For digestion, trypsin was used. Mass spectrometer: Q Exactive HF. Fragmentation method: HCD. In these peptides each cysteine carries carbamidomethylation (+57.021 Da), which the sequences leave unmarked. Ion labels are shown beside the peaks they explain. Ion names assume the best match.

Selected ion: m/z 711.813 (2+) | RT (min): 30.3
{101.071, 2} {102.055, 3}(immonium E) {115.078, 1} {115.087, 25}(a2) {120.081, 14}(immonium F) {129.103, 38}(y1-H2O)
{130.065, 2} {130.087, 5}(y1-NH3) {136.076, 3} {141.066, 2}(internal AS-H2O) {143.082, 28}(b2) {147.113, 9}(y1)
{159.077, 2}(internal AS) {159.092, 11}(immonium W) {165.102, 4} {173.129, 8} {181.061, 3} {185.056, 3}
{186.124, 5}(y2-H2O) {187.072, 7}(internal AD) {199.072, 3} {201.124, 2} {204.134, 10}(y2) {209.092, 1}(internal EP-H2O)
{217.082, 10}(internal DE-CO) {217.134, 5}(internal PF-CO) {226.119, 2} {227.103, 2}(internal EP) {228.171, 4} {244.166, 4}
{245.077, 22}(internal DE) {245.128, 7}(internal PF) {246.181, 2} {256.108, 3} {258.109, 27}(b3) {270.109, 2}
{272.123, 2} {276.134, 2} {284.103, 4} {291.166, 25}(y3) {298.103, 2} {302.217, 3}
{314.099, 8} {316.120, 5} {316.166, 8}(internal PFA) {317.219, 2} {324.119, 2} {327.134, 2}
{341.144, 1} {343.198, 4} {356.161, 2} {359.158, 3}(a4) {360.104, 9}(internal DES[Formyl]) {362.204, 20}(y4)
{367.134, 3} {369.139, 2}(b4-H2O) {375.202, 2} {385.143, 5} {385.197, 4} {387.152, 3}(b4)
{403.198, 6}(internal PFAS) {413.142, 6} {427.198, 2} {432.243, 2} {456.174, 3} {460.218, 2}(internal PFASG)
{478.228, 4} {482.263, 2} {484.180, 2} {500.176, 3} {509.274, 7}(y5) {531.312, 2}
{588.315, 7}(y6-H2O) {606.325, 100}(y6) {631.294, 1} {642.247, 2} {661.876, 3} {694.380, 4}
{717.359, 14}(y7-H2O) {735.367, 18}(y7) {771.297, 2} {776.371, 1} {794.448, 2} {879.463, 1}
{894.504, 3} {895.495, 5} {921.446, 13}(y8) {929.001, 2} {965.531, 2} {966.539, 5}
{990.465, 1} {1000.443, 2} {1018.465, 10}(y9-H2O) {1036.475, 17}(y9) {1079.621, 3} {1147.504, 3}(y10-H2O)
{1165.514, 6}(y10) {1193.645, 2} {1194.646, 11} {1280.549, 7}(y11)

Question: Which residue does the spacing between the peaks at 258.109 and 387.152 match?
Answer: The spacing comes out at 129.043. That corresponds to glutamate (E), residue mass 129.043.

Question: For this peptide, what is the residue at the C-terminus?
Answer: That is lysine (K).

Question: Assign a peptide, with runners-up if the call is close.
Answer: AADES[Formyl]WEPFASGK - probable

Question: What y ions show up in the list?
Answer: y1, y2, y3, y4, y5, y6, y7, y8, y9, y10 and y11.

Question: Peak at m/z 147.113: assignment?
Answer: m/z 147.113 is identified as y1, representing the last residue (K), charge 1+.

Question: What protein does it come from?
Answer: Transthyretin (TTR, A0A452QDC8, Ursus americanus), residues 56 to 68; it is shared, with other genes numbering 1.